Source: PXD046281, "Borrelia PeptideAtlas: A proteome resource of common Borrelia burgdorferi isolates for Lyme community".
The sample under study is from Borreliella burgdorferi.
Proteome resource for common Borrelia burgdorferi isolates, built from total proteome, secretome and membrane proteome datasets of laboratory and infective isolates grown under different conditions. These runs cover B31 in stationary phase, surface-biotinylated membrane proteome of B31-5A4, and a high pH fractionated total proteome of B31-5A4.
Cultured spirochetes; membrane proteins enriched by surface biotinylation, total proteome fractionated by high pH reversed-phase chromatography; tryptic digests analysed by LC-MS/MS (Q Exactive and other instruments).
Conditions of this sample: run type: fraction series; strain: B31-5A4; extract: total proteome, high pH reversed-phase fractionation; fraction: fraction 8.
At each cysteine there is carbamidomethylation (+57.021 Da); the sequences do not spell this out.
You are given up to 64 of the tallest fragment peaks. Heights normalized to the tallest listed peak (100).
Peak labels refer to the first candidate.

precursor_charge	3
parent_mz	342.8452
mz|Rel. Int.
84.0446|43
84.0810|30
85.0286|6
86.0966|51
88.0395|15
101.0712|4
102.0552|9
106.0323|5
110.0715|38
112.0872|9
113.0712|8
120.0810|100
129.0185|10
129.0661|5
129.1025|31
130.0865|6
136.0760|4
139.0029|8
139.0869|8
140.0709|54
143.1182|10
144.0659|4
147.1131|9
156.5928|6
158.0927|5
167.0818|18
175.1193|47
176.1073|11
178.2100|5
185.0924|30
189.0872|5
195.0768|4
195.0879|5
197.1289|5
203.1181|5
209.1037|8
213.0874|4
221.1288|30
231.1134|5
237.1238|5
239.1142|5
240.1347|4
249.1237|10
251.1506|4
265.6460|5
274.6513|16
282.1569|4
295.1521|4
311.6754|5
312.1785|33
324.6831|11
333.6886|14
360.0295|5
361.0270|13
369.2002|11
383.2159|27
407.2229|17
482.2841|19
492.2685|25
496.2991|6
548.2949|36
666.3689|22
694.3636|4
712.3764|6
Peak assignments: y1 (175.12) | y2 (312.18) | y2^2+ (156.59) | y3 (369.20) | y4 (482.28) | y1-NH3 (158.09) | y2-NH3 (295.15) | Imm-E-H2O (84.04) | Imm-K-NH3 (84.08) | Imm-L/I (86.10) | Imm-E (102.06) | Imm-H (110.07) | Imm-R-NH3 (112.09)
Peptide call: [+42.0106]-GSTKEIGHR (good, 90%)
Calculated monoisotopic mass: 1025.5254 Da | Precursor mass error: -11.3 ppm | Observed mass: 1025.514 Da | Order taken from the database: G1-E5